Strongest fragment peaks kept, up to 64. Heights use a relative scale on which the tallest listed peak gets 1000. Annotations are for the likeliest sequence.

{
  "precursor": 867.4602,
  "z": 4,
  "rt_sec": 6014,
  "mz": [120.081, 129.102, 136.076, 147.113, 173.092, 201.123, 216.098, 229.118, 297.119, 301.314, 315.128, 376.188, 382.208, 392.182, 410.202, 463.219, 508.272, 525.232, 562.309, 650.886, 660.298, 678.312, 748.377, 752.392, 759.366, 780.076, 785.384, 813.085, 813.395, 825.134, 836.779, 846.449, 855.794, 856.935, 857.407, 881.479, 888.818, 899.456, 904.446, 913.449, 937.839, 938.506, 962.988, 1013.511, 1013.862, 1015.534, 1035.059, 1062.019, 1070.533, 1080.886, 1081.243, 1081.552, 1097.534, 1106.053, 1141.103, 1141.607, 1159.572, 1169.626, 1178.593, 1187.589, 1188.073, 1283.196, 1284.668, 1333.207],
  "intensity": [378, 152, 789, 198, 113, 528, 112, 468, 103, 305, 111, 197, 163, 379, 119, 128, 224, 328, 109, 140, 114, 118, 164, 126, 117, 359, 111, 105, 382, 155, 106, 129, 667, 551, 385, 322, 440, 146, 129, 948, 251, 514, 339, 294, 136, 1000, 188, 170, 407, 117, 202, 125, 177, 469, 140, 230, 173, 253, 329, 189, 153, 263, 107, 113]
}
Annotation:
mz,ion
147.11,y1
650.89,y12^2
881.48,y16^2
1035.06,y19^2
1141.10,y21^2
1169.63,y22^2
780.08,y22^3
836.78,y24^3
1283.20,y25^2
855.79,y25^3
888.82,y26^3
937.84,y27^3
1013.86,y29^3
315.13,b4
129.10,y1-H2O
297.12,b4-H2O
410.20,b5-H2O
525.23,b6-H2O
785.38,b8-H2O
173.09,a2
376.19,int. DLF
120.08,immonium F
1141.61,y21^2 iso1
Call: EAGGIDLFVGGIGPDGHIAFNEPGSSLVSRTRLK (prob. 90%)
PTMs: none; Chemical formula: C153H244N44O48; Calculated mass: 3465.8005 Da; Matched intensity: 31%; Backbone bonds with an ion: 12 of 33; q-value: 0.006; Species: Mus musculus; Observed mass: 3465.812 Da; Order not shown by the fragments: E1-G4, D6-L7, G11-I12, P14-D15, G16-I18, A19-E22, P23-L33
Probable co-eluting peptide: DLYANTVLSGGTTMYPGIADRMQK, charge 3, m/z 868.09; its peaks: b2 229.12, b3 392.18, b4 463.22, y4 562.31, b6 678.31, y6 748.38, y9 1015.53, y10 1178.59

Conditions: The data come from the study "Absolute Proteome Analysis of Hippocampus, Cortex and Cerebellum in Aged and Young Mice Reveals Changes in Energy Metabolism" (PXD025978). The sample comes from Mus musculus. Sample conditions: strain: C57BL/10J; extract: SDS lysate, MED FASP LysC and trypsin digest. Protease: trypsin. Tandem mass spectra were obtained on Q Exactive HF by means of HCD fragmentation.